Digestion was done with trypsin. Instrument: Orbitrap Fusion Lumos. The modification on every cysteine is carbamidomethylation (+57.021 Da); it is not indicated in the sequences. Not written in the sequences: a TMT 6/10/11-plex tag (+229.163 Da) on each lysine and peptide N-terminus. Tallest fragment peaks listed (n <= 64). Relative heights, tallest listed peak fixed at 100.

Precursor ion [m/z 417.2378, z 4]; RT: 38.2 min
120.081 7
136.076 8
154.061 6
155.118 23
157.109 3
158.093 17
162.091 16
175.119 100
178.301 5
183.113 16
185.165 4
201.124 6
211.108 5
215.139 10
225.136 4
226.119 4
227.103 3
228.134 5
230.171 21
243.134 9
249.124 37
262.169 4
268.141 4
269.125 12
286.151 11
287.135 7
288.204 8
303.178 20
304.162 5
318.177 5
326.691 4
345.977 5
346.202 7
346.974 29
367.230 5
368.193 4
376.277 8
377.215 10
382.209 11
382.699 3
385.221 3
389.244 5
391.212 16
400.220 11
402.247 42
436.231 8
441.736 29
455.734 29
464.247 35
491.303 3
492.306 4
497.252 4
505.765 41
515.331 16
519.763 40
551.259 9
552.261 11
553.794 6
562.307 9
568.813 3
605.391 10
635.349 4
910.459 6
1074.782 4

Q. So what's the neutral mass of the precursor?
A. A neutral mass of 1664.922 Da follows from (m/z − 1.00728) × 4.

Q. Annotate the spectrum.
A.
- 175.12: y1 +R
- 303.18: y2 +Q
- 402.25: y3 +V
- 515.33: y4 +L
- 367.23: b1 +H
- 262.17: b2++ +R
- 326.69: b3++ +E
- 391.21: b4++ +E
- 910.46: b5 +E
- 455.73: b5++
- 304.16: b5+++
- 519.76: b6++ +Q
- 157.11: y1-H2O
- 158.09: y1-NH3
- 286.15: y2-NH3
- 385.22: y3-NH3
- 635.35: b3-NH3
- 318.18: b3-NH3++
- 382.21: b4-H2O++
- 382.70: b4-NH3++
- 228.13: VQ internal
- 230.17: whole tag

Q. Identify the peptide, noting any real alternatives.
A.
  HREEEQLLVQR (secure, 99%)

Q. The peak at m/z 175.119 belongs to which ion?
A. m/z 175.119, ion y1, the last residue (R), charge 1+.

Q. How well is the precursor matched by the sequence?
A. The expected m/z is 417.2363, making the error +3.6 ppm.

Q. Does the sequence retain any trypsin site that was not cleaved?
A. Yes; the enzyme missed 1, after R2.

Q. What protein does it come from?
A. Protein bassoon (Bsn, O88737), residues 2412 to 2422.